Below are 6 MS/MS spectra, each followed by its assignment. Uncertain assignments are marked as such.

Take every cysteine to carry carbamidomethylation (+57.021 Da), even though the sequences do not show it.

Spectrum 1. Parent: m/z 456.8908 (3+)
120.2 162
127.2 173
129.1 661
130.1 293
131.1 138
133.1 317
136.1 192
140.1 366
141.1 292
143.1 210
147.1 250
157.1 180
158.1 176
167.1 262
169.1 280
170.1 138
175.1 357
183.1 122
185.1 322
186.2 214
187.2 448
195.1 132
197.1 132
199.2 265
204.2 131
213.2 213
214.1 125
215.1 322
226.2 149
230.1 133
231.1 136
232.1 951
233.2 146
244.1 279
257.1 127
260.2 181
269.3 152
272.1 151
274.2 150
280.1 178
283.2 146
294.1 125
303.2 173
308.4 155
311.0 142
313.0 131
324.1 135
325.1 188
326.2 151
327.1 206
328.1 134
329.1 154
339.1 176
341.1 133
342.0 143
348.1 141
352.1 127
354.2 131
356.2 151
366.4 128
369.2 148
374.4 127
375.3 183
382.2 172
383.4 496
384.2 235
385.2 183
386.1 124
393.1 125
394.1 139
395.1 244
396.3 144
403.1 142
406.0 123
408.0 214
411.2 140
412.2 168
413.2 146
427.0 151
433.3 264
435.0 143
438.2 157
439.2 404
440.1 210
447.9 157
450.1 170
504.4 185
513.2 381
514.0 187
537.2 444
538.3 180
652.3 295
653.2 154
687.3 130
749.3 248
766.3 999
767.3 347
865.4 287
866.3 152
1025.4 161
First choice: ETICVNDSFKR - 99%
Modifications: only the fixed ones
Molecular formula: C57H93N17O20S
Monoisotopic mass: 1367.6503 Da
Peak labels:
- 766.3: y_6
- 383.4: y_6++
- 537.2: y_4
- 513.2: y_8++
- 175.1: y_1
- 767.3: y_6 iso1
- 652.3: y_5
- 865.4: y_7
- 433.3: y_7++
- 538.3: y_4 iso1
- 303.2: y_2
- 450.1: y_3
- 1025.4: y_8
- 653.2: y_5 iso1
- 866.3: y_7 iso1
- 231.1: b_2

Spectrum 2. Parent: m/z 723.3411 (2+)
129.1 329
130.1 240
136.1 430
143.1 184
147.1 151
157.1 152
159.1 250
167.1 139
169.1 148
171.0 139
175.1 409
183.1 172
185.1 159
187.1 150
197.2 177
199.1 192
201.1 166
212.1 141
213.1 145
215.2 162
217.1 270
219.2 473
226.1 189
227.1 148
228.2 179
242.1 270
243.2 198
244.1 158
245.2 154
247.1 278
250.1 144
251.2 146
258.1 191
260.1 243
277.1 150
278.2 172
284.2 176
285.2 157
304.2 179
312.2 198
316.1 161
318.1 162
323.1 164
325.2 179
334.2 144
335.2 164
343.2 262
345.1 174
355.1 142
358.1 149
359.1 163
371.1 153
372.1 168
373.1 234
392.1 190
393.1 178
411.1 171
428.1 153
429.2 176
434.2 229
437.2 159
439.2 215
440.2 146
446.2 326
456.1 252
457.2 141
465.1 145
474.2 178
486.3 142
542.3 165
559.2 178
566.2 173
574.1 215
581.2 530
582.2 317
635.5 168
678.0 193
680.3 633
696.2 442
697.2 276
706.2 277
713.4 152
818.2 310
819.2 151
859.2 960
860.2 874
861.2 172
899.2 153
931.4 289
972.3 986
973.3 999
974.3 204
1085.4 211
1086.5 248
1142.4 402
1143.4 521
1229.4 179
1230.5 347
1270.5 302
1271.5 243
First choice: TN[+0.9840]SGLLYDFVCR - 99%
Modifications: deamidation on N2
Molecular formula: C63H96N16O21S
Monoisotopic mass: 1444.6657 Da
Peak labels:
- 972.3: y_7
- 859.2: y_6
- 581.2: y_4
- 696.2: y_5
- 136.1: imm. Y
- 175.1: y_1
- 1142.4: y_9
- 446.2: a_5
- 217.1: b_2
- 456.1: b_5-H2O
- 434.2: y_3
- 1085.4: y_8
- 1229.4: y_10
- 304.2: b_3
- 474.2: b_5
- 335.2: y_2
- 157.1: y_1-H2O

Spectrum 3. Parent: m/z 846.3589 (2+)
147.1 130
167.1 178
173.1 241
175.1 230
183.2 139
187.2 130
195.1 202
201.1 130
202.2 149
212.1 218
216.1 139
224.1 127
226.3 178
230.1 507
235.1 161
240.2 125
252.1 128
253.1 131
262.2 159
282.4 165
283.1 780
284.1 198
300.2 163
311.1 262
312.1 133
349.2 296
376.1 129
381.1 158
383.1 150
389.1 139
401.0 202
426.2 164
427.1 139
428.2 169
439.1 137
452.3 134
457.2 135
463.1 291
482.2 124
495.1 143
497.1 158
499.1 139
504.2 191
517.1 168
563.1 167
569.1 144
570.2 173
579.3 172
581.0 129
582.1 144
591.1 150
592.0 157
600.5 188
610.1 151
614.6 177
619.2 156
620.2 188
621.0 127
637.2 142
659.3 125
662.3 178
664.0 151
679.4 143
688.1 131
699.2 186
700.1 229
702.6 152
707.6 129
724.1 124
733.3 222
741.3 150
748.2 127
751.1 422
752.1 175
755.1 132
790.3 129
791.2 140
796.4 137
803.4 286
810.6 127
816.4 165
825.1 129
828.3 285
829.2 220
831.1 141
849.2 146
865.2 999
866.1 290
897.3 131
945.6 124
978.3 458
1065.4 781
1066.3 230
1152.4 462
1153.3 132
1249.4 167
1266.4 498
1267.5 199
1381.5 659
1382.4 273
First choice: FYDNSSINCQNSSR - 99%
Modifications: only the fixed ones
Molecular formula: C68H102N22O27S
Monoisotopic mass: 1690.7005 Da
Peak labels:
- 865.2: y_7
- 1065.4: y_9
- 283.1: a_2
- 1381.5: y_12
- 1266.4: y_11
- 1152.4: y_10
- 978.3: y_8
- 751.1: y_6
- 349.2: y_3
- 463.1: y_4
- 866.1: y_7 iso1
- 1382.4: y_12 iso1
- 311.1: b_2
- 175.1: y_1
- 1066.3: y_9 iso1
- 1267.5: y_11 iso1
- 752.1: y_6 iso1
- 426.2: b_3
- 262.2: y_2
- 610.1: b_5-NH3
- 591.1: y_5
- 1153.3: y_10 iso1

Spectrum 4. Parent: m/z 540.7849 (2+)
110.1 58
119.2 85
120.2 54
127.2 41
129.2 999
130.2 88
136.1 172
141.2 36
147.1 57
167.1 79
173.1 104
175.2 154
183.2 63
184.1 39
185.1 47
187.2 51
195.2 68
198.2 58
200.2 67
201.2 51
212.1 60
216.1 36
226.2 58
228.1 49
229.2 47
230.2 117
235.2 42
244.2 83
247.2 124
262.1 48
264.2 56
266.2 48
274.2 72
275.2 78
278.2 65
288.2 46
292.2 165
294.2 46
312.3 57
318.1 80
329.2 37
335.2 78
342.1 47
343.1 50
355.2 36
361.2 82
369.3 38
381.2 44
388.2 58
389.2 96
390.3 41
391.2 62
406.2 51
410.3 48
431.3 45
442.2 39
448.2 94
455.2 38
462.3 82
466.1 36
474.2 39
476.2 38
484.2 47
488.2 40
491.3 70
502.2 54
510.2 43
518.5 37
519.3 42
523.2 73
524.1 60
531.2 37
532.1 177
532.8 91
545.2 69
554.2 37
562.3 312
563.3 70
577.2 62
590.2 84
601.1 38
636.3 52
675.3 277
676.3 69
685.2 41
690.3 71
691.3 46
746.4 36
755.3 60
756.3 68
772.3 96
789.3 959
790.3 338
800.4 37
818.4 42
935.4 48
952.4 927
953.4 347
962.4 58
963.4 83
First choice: KYNINICR - 99%
Modifications: only the fixed ones
Molecular formula: C46H77N15O13S
Monoisotopic mass: 1079.5546 Da
Peak labels:
- 789.3: y_6
- 952.4: y_7
- 953.4: y_7 iso1
- 790.3: y_6 iso1
- 562.3: y_4
- 675.3: y_5
- 532.1: prec-H2O++
- 136.1: imm. Y
- 292.2: b_2
- 175.2: y_1
- 389.2: b_3-NH3
- 772.3: y_6-NH3
- 448.2: y_3
- 318.1: y_2-NH3
- 275.2: b_2-NH3
- 335.2: y_2
- 274.2: b_2-H2O
- 563.3: y_4 iso1
- 545.2: y_4-NH3
- 676.3: y_5 iso1
- 388.2: b_3-H2O
- 264.2: a_2
- 406.2: b_3
- 935.4: y_7-NH3
- 519.3: b_4
- 746.4: b_6

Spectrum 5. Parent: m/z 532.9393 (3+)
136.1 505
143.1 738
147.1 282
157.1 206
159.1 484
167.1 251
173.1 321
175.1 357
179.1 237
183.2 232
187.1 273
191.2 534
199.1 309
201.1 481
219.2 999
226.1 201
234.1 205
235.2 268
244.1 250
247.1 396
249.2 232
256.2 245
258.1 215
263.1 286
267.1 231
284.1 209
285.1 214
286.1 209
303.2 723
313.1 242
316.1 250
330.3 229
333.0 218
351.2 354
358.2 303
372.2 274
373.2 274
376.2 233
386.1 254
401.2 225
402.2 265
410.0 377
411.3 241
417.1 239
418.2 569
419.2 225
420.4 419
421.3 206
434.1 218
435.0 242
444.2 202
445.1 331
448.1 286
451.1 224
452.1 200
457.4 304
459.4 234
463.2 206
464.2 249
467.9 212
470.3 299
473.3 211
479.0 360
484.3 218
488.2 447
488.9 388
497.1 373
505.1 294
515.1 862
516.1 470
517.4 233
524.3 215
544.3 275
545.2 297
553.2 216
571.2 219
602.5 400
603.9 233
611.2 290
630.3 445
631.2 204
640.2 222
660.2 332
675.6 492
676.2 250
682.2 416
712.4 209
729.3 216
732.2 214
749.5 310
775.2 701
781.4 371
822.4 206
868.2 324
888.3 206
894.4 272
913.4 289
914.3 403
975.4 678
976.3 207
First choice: VFFDISIDNKN[+0.9840]AGR - 65%; or VFFDISIDN[+0.9840]KNAGR - 35%
Peak labels, assuming the first:
- 219.2: a_2
- 303.2: y_3
- 775.2: y_7
- 975.4: y_9
- 418.2: y_4
- 488.2: y_9++
- 602.5: y_11++
- 247.1: b_2
- 175.1: y_1
- 749.5: y_13++
- 376.2: b_3-H2O
- 419.2: y_4 iso1
- 285.1: y_3-H2O
- 976.3: y_9 iso1
- 822.4: b_7
- 157.1: y_1-H2O

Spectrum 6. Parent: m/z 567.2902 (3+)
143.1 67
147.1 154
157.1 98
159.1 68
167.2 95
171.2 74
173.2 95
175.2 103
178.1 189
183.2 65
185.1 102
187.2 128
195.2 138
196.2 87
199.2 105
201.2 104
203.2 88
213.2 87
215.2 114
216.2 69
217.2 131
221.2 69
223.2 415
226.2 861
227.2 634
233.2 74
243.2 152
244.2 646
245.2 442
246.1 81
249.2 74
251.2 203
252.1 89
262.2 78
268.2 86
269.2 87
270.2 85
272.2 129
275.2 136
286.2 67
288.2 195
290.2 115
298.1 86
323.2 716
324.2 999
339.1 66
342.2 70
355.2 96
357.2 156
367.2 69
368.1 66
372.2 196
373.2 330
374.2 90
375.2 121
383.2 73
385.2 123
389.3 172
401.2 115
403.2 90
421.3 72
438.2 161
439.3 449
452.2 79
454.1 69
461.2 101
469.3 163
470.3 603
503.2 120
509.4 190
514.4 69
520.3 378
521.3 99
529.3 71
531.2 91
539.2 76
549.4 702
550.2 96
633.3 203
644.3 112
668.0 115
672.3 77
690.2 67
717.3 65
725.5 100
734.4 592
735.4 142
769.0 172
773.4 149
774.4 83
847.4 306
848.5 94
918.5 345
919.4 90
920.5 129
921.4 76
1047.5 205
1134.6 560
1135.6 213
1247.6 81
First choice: YSN[+0.9840]SISEAITIMNKK - 99%
Modifications: deamidation on N3
Molecular formula: C73H122N18O26S
Monoisotopic mass: 1698.8498 Da
Peak labels:
- 734.4: y_6
- 1134.6: y_10
- 223.2: a_2
- 520.3: y_4
- 918.5: y_8
- 847.4: y_7
- 1135.6: y_10 iso1
- 1047.5: y_9
- 633.3: y_5
- 251.2: b_2
- 372.2: y_3-NH3
- 389.3: y_3
- 147.1: y_1
- 735.4: y_6 iso1
- 195.2: y_3++
- 275.2: y_2
- 503.2: y_4-NH3
- 668.0: y_12++
- 725.5: y_13++
- 521.3: y_4 iso1
- 848.5: y_7 iso1
- 919.4: y_8 iso1
- 1247.6: y_11
- 717.3: y_6-NH3

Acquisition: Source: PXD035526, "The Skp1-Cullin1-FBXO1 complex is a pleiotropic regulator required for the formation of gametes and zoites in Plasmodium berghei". This sample is of Plasmodium berghei anka origin. Formaldehyde-fixed parasites lysed in RIPA, anti-HA magnetic bead immunoprecipitation, on-bead urea reduction/alkylation and trypsin digestion, C18 desalting; nanoLC-ESI-MS/MS DDA on Q Exactive Plus or Orbitrap Fusion Lumos, 90 min C18 gradient. Fragments were measured at unit resolution, so match them within 0.5 m/z.